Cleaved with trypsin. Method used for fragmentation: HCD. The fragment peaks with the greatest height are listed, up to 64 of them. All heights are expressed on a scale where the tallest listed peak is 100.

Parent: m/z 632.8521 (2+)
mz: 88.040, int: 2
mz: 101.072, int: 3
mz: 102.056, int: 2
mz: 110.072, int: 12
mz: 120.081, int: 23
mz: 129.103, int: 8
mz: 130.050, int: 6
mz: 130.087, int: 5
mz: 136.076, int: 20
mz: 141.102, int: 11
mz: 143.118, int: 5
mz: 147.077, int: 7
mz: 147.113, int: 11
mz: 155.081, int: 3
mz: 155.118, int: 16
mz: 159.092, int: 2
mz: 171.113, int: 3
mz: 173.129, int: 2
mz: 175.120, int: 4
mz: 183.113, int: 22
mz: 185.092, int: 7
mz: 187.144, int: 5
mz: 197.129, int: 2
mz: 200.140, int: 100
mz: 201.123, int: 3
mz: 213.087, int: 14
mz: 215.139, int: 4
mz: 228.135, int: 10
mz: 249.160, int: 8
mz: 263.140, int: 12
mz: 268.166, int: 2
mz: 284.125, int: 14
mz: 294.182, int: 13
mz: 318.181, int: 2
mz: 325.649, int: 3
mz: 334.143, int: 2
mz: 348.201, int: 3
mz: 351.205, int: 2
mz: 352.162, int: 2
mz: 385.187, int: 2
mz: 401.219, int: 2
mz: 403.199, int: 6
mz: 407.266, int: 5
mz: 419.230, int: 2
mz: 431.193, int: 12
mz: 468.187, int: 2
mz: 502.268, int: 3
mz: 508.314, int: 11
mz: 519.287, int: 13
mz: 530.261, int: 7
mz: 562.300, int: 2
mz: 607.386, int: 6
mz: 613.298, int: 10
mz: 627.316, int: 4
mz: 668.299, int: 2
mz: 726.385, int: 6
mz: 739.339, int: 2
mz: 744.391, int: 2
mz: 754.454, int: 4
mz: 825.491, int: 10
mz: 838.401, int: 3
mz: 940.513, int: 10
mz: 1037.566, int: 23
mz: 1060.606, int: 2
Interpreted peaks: 147.113 [y1]; 294.182 [y2]; 407.266 [y3]; 508.314 [y4]; 607.386 [y5]; 754.454 [y6]; 825.491 [y7]; 940.513 [y8]; 1037.566 [y9]; 519.287 [y9++]; 228.135 [b2]; 129.103 [y1-H2O]; 130.087 [y1-NH3]; 200.140 [a2]; 173.129 [VT-CO internal]; 183.113 [VT-H2O internal]; 185.092 [PD-CO internal]; 187.144 [TI-CO internal]; 197.129 [TI-H2O internal]; 201.123 [VT internal]; 213.087 [PD internal]; 215.139 [TI internal]; 284.125 [PDA internal]; 318.181 [AFV internal]; 334.143 [DAF internal]; 419.230 [AFVT internal]; 431.193 [PDAF internal]; 530.261 [PDAFV internal]; 88.040 [D immonium]; 120.081 [F immonium]
Best candidate: NIPDAFVTIFK
Confidence: almost certain
Modifications: none
Formula: C61H93N13O16
Monoisotopic mass: 1263.6863 Da
Precursor error: +2.6 ppm
Explained intensity: 67%
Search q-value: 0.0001
Observed mass: 1263.690 Da
Apparently also in the isolation window: HADGSISAVPGLTLDISLQ [z=3] - 147.077 [y1]; 468.187 [b5]; 668.299 [b7]; 739.339 [b8]; 838.401 [b9]